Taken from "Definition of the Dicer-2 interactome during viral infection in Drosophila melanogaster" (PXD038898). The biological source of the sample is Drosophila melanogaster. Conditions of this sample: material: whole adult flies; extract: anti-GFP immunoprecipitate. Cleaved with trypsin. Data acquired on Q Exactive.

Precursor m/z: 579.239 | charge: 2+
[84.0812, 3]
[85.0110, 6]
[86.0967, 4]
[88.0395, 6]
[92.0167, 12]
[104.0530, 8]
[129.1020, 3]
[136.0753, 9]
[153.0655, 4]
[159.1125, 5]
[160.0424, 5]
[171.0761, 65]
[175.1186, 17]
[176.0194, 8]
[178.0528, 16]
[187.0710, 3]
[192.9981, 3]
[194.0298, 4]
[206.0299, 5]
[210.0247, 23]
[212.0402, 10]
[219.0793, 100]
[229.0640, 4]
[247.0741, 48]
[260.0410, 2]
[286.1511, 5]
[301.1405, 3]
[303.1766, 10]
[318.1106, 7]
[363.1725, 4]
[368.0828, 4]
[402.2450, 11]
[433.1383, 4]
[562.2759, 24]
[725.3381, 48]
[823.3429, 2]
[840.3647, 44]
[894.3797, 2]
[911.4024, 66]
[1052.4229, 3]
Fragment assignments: 175.12 (y1 +R); 303.18 (y2 +Q); 402.25 (y3 +V); 562.28 (y4 +C[Carbamidomethyl]); 725.34 (y5 +Y); 363.17 (y5++); 840.36 (y6 +D); 911.40 (y7 +A); 247.07 (b2 +DM); 318.11 (b3 +A); 433.14 (b4 +D); 286.15 (y2-NH3); 823.34 (y6-NH3); 894.38 (y7-NH3); 229.06 (b2-H2O); 88.04 (a1); 219.08 (a2); 187.07 (internal AD); 104.05 (M immonium); 136.08 (Y immonium)
Likeliest peptide: DMADYC[Carbamidomethyl]VQR (99%)
Modified residues: carbamidomethylation on C6
Chemical formula: C46H72N14O17S2
Calculated mass: 1156.4641 Da
Share of listed intensity explained: 69%
Cleavages seen: 7 of 8
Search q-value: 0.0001
From protein: Spectrin alpha chain (alpha-Spec, P13395)
Residues: 2378-2386
Organism: Drosophila melanogaster
Precursor neutral mass: 1156.463 Da